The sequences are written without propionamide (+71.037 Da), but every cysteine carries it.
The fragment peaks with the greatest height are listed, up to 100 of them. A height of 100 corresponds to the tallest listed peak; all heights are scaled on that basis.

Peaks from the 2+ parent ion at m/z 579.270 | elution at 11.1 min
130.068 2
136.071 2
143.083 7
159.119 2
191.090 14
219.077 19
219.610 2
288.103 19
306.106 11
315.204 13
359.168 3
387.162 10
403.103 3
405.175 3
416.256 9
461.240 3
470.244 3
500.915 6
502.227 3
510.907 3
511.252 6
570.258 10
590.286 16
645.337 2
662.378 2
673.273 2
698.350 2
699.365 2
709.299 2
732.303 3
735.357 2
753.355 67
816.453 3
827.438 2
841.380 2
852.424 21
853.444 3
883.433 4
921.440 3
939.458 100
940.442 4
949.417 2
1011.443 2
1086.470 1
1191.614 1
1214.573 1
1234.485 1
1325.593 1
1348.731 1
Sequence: SMSVYCTPAK
Confidence: firm
Modifications: only the fixed ones
Chemical formula: C49H80N12O16S2
Peak annotations:
m/z 939.458: y8
m/z 753.355: y6
m/z 852.424: y7
m/z 219.077: b2
m/z 288.103: b3-H2O
m/z 590.286: y5
m/z 315.204: y3
m/z 306.106: b3
m/z 387.162: b4-H2O
m/z 570.258: prec-H2O²⁺
m/z 416.256: y4
m/z 405.175: b4
m/z 921.440: y8-H2O
m/z 735.357: y6-H2O
m/z 1011.443: b9

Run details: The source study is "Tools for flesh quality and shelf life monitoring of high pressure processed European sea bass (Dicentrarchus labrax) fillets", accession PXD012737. Source organism: Dicentrarchus labrax. Recorded for this sample: run type: pooled QC. Digestion of the proteins employed trypsin. The instrument was TripleTOF 5600.